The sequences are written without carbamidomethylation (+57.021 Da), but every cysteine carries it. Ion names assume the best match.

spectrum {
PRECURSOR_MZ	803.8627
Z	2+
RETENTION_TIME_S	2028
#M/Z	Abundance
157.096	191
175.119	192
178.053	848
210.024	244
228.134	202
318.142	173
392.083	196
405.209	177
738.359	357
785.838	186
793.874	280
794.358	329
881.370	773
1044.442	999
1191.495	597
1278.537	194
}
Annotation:
b(2)	157.096
b(3)	228.134
y(4)	405.209
y(7)	794.358
y(8)	881.370
y(9)	1044.442
y(10)	1191.495
y(11)	1278.537
First choice: VGATSFYSTCQSNGK [secure]
Modified residues: only the fixed ones
Mass error: +0.9 ppm
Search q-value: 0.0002
Protein: Complement C1s subcomponent (C1S, P09871)
Protein positions: 332-346
Neutral mass: 1605.711 Da
Residues whose order the peaks leave open: V1-G2, T9-Q11, S12-K15

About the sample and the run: Sampled organism(s): Homo sapiens. The digest was prepared with trypsin. The peptides were measured on Q Exactive HF.